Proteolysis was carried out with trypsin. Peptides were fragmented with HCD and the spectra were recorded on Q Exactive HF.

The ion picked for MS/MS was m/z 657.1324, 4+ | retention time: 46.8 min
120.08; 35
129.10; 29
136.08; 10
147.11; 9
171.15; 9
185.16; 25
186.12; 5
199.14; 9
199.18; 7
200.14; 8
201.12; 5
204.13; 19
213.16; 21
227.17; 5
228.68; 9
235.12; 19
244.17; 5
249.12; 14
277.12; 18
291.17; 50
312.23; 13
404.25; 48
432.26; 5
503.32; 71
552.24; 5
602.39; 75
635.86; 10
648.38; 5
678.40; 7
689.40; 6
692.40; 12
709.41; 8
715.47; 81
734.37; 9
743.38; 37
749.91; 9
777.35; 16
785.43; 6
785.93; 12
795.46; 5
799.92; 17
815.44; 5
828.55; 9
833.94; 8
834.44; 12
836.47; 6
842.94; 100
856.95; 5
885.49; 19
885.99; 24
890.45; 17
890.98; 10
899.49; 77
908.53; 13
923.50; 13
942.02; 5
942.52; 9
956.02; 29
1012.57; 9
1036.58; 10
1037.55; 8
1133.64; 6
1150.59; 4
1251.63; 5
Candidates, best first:
1. AKPHTIFLPQHIDADLILVVLSGK (prob. 0.99)
Monoisotopic mass: 2624.5054 Da; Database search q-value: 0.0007; Measured neutral mass: 2624.500 Da; Order taken from the database: A1-K2, P3-I6, F7-L8, P9-Q10
Annotation: 120.08 [F immonium], 129.10 [y1-H2O], 147.11 [y1], 171.15 [int VV-CO], 185.16 [int LV-CO], 186.12 [y2-H2O], 199.14 [int VV], 199.18 [int LI-CO], 200.14 [b2], 201.12 [int LS], 204.13 [y2], 213.16 [int LV], 227.17 [int LI], 235.12 [int PH], 291.17 [y3], 312.23 [int LVV], 404.25 [y4], 503.32 [y5], 602.39 [y6], 635.86 [b11²⁺], 648.38 [b6], 692.40 [b12²⁺], 715.47 [y7], 749.91 [b13²⁺], 785.43 [b14²⁺], 828.55 [y8], 833.94 [b15-H2O²⁺], 834.44 [b15-NH3²⁺], 842.94 [b15²⁺], 890.98 [b16-NH3²⁺], 899.49 [b16²⁺], 908.53 [b8], 956.02 [b17²⁺], 1012.57 [b18²⁺], 1133.64 [b10]